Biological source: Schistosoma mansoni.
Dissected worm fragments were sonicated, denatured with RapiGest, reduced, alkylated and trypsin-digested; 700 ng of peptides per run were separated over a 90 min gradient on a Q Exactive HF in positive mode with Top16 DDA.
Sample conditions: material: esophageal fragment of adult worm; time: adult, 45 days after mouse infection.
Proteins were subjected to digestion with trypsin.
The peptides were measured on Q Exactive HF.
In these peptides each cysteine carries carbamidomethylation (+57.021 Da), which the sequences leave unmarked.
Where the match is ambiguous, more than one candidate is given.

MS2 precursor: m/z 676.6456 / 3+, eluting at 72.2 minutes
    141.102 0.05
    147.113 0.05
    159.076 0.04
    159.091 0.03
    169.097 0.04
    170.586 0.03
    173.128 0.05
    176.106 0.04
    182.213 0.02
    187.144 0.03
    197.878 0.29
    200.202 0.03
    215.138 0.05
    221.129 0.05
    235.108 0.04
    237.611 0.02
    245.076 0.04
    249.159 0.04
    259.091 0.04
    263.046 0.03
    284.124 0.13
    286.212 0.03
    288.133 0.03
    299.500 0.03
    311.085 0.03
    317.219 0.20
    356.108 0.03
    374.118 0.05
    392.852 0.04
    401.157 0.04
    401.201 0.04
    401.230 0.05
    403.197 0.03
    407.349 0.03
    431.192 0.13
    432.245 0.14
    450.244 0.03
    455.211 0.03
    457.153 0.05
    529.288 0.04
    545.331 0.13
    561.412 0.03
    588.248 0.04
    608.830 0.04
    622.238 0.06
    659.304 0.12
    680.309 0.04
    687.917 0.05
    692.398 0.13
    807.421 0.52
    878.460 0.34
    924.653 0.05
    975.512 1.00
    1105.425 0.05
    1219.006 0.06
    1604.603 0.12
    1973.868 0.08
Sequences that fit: {"FTDEELTGCPADFIDGLK": "99%"}
Mods: only the fixed ones
Elemental formula: C89H134N20O32S
Monoisotopic mass: 2026.9194 Da
Precursor mass error: -2.2 ppm
Share of listed intensity explained: 67%
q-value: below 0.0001
Observed mass: 2026.915 Da
Peak annotations: 975.512 [y9], 807.421 [y7], 878.460 [y8], 317.219 [y3], 432.245 [y4], 284.124 [int(PAD)], 692.398 [y6], 431.192 [int(PADF)], 545.331 [y5], 659.304 [int(PADFID)], 622.238 [b5], 374.118 [int(DEE)], 141.102 [int(PA-CO)], 221.129 [a2], 215.138 [int(LT)], 147.113 [y1], 245.076 [int(DE)], 159.076 [int(TG)], 169.097 [int(PA)], 401.201 [int(ELTG)], 259.091 [int(EE)], 187.144 [int(LT-CO)], 356.108 [int(DEE-H2O)]